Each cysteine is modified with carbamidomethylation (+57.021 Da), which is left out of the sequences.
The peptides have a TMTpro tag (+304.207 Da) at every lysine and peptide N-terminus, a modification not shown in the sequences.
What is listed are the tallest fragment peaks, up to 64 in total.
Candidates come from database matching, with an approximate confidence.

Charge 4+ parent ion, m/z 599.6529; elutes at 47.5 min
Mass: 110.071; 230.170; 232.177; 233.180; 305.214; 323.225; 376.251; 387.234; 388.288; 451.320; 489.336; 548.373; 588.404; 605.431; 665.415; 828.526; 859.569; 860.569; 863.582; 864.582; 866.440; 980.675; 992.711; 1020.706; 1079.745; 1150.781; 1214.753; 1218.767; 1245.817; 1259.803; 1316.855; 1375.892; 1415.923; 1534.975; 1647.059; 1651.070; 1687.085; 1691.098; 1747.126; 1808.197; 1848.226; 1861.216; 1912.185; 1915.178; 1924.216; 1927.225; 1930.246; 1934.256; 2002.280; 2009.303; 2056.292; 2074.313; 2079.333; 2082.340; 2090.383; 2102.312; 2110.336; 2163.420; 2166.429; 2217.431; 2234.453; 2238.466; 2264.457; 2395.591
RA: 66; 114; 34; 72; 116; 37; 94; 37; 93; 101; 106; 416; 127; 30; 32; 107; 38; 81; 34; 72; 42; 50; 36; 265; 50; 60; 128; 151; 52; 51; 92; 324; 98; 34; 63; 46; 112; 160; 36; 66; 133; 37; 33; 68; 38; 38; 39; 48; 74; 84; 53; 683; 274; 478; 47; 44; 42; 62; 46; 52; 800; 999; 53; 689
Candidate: ALVKPQAVKPK 0.99
PTMs: only the fixed ones
Molecular formula: C87[13C]28H199N19[15N]8O25
Monoisotopic mass: 2394.5833 Da
Observed mass: 2394.582 Da
Assigned peaks: 305.214 whole tag | 376.251 b1 | 451.320 y1 | 489.336 b2 | 548.373 y2 | 588.404 b3 | 828.526 int PQAVK | 980.675 y3 | 992.711 a4 | 1020.706 b4 | 1079.745 y4 | 1150.781 y5 | 1245.817 b6 | 1316.855 b7 | 1375.892 y7 | 1415.923 b8 | 1808.197 y8 | 1848.226 b9 | 2395.591 parent

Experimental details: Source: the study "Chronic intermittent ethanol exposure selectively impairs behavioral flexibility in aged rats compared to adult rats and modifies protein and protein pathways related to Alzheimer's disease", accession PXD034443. Derived from Rattus norvegicus. Sample details: material: hippocampus; time: aged (70 weeks old at start); tmt mix: ethanol gavage and water gavage rats; fraction: 6. Proteolytic enzyme: trypsin. MS used: Q Exactive HF.